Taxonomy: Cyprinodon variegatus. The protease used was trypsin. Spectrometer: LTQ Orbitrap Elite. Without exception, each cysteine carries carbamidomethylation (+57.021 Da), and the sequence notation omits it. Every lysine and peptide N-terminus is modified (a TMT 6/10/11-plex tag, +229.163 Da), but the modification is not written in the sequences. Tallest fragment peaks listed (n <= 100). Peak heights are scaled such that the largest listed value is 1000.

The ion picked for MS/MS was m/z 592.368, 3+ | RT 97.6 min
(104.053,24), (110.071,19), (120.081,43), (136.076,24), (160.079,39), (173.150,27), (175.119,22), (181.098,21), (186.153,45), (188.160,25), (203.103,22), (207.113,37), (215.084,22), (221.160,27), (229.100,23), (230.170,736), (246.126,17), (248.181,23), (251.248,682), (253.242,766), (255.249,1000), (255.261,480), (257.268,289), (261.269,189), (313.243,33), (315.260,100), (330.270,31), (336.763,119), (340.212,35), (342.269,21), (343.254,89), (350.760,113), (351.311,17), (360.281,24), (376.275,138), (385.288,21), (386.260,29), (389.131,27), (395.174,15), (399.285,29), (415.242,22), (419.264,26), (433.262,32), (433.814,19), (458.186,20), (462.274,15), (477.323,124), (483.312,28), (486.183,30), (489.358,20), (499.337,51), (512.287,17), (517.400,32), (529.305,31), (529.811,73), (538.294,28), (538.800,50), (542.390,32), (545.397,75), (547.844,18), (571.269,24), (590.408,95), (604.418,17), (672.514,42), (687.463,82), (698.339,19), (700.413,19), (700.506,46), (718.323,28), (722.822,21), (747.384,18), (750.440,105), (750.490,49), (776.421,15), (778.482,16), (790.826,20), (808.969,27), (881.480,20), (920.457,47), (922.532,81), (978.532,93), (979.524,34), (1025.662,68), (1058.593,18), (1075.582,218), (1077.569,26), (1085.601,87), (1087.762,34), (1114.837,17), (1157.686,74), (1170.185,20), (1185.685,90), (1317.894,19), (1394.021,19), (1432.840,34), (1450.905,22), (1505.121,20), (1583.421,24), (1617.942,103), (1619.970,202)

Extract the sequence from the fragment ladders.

The precursor m/z of 592.368 at charge 3+ translates to a neutral mass of 1774.082 Da.

Starting from water plus a proton (19.018), the y series reads from the C-terminus:
y1 376.275: +357.257 = K(+229.16)
y2 477.323: +101.048 = T
y3 590.408: +113.085 = L/I
y4 750.440: +160.032 = C(+57.02)
y5 881.480: +131.040 = M
y6 978.532: +97.052 = P
y7 1075.582: +97.050 = P
y8 1432.840: +357.258 = K(+229.16)
What remains between the final y ion and the whole peptide (MH+)? 342.25 = L/I with the terminal +229.16

b ladder (N-terminus first), start = proton (1.007):
b1 343.254: +342.247 = L/I with the terminal +229.16
b2 700.506: +357.252 = K(+229.16)
b(n) 1025.662: +325.156 = a gap that this step does not resolve
b(n) 1185.685: +160.023 = C(+57.02)
MH+ - H2O - last b ion: 571.39 = a gap that this step does not resolve

The peptide assignment is IKPPMCITK, for which the calculated mass is 1774.082 Da. The steps do not tell L from I, so the letters chosen there are not shown by the ladders.

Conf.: 0.99
Marked peaks:
376.275 y1 +K
477.323 y2 +T
590.408 y3 +I
750.440 y4 +C
881.480 y5 +M
978.532 y6 +P
1075.582 y7 +P
538.294 y7++
1432.840 y8 +K
343.254 b1 +I
700.506 b2 +K
350.760 b2++
399.285 b3++ +P
1025.662 b5 +PM
1185.685 b6 +C
700.413 b8++ +IT
315.260 a1
672.514 a2
1157.686 a6
104.053 imm M
230.170 intact tag